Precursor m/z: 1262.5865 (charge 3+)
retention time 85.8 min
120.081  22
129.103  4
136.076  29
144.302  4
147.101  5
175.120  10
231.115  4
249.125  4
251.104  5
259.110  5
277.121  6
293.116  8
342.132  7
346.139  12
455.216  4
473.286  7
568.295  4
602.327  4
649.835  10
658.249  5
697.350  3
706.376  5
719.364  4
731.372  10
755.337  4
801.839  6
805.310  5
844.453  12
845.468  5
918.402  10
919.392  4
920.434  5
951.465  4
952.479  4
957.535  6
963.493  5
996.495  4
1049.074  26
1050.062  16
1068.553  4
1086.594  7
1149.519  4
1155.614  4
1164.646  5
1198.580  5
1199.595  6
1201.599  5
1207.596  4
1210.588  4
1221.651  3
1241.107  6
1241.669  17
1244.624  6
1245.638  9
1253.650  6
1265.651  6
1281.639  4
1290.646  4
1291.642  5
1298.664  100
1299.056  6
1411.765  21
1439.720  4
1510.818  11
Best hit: YEYSDFINDSGETVEFESYVIPDELLEEGQLR, 0.90
Mods: none | Formula: C169H245N37O62 | Monoisotopic mass: 3784.7156 Da | Precursor error: +5.8 ppm | Matched intensity: 58% | Bond coverage: 14 of 31 | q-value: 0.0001
Annotated peaks: 120.081 is Imm-F, 136.076 is Imm-Y, 175.120 is y(1), 249.125 is int. EF-CO, 251.104 is int. YS, 259.110 is int. EF-H2O, 277.121 is int. EF, 293.116 is b(2), 342.132 is int. PDE, 455.216 is int. IPDE, 473.286 is y(4), 602.327 is y(5), 649.835 is y(11)(2+), 706.376 is y(12)(2+), 731.372 is y(6), 805.310 is b(6), 844.453 is y(7), 918.402 is b(7), 957.535 is y(8), 1068.553 is y(9)-H2O, 1086.594 is y(9), 1201.599 is y(10), 1281.639 is y(11)-NH3, 1298.664 is y(11), 1411.765 is y(12), 1510.818 is y(13)

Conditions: Taxonomy: Saccharomyces cerevisiae. The proteins were cleaved with trypsin. The experiment used HCD for fragmentation.